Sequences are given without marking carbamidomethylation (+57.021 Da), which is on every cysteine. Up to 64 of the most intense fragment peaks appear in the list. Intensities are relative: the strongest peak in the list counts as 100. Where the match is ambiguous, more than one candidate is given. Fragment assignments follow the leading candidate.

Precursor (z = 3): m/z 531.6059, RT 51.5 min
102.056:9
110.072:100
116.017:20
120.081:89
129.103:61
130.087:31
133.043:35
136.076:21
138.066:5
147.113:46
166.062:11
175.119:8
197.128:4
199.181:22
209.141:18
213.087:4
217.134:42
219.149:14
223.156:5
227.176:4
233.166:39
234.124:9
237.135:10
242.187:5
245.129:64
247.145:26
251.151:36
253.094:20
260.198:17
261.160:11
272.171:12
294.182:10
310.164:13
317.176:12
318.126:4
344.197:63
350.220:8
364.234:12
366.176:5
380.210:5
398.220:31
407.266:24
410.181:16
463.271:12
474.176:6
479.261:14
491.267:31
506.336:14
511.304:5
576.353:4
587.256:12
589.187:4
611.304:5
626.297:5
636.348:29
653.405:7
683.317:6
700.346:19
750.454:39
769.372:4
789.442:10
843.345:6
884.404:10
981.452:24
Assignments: y1 147.113; y2 260.198; y3 407.266; y4 506.336; y5 653.405; y6 750.454; b2 227.176; b3 364.234; b4 479.261; b5 626.297; b6 683.317; b7 843.345; y1-H2O 129.103; y1-NH3 130.087; y2-H2O 242.187; a2 199.181; int. PFV 344.197; int. IHD 366.176; int. PFVF 491.267; imm H 110.072; imm F 120.081; imm C(cam) 133.043
Best hit: IIHDM(+15.99)GCPFVFIK
Match confidence: 99%
Error: +4.3 ppm | Share of listed intensity explained: 50% | Cleavages seen: 11 of 12 | Residues the ladder does not order: none

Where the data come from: For digestion, trypsin was used. The mass spectrometer used for acquisition was Q Exactive.